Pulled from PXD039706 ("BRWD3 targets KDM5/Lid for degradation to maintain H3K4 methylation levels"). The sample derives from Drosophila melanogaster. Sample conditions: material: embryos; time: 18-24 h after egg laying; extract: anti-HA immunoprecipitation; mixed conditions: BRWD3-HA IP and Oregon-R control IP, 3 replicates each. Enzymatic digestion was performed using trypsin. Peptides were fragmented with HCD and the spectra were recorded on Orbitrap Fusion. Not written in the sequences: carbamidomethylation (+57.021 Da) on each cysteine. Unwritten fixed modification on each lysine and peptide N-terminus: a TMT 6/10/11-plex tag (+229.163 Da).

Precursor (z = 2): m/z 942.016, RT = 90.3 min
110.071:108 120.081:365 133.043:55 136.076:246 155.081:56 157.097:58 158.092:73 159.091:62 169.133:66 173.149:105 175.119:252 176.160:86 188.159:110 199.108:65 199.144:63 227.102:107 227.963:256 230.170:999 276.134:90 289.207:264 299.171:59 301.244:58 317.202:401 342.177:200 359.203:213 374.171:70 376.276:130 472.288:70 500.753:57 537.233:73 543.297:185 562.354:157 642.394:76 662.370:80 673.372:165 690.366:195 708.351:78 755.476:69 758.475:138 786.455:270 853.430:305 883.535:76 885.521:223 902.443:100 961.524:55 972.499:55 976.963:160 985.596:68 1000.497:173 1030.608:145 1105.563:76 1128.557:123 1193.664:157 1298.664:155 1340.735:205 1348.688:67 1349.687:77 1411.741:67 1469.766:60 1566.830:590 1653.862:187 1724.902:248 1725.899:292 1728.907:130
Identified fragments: 120.081 [imm F], 136.076 [imm Y], 158.092 [y1-17], 175.119 [y1], 199.108 [internal-PE-28], 227.102 [internal-PE], 230.170 [intact tag], 276.134 [internal-FQ], 289.207 [a1], 299.171 [internal-QLG], 317.202 [b1], 342.177 [y3-17], 359.203 [y3], 374.171 [internal-PEF], 472.288 [y4], 537.233 [internal-PEFY], 543.297 [b3], 642.394 [y6], 662.370 [a4], 690.366 [b4], 755.476 [y7], 853.430 [b5], 883.535 [y8], 972.499 [a6], 1000.497 [b6], 1030.608 [y9], 1128.557 [b7], 1193.664 [y10], 1298.664 [b9], 1340.735 [y11], 1411.741 [b10], 1469.766 [y12], 1566.830 [y13]
Leading candidate: SPEFYFQLGLLPSR [0.99]
Molecular formula: C87[13C]4H136N19[15N]O23
Cleavages seen: 12 of 13
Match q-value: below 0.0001
Taxon: Drosophila melanogaster
Residues the ladder does not order: P12-S13